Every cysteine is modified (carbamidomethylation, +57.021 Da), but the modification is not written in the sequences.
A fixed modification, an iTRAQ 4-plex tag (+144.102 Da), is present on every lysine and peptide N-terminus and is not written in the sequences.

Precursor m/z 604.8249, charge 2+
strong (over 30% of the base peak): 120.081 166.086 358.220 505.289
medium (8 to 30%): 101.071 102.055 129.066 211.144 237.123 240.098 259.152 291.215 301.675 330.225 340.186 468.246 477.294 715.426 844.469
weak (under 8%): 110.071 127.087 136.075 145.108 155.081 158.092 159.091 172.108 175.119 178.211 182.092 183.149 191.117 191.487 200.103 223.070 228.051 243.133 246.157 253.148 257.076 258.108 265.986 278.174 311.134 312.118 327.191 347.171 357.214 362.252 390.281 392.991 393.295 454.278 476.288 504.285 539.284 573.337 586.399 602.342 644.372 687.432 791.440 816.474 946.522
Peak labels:
166.086  y1
237.123  y2
259.152  b1
358.220  b2
505.289  b3
602.342  b4
715.426  b5
844.469  b6
347.171  y3-H2O
330.225  a2
477.294  a3
687.432  a5
816.474  a6
172.108  QA-CO internal
183.149  PL-CO internal
200.103  QA internal
211.144  PL internal
240.098  EQ-H2O internal
243.133  LE internal
258.108  EQ internal
340.186  PLE internal
468.246  PLEQ internal
539.284  PLEQA internal
101.071  imm Q
102.055  imm E
120.081  imm F
145.108  whole tag
Top candidate: NVFPLEQAF
Probability: 99%
Lower-ranked matches: none
PTMs: only the fixed ones | Formula: C55[13C]3H85N12[15N]O15 | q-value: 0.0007 | Neutral mass: 1207.635 Da

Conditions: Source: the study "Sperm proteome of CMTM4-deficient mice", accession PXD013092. Sample from Mus musculus. Proteins were proteolysed with trypsin. The instrument was Q Exactive.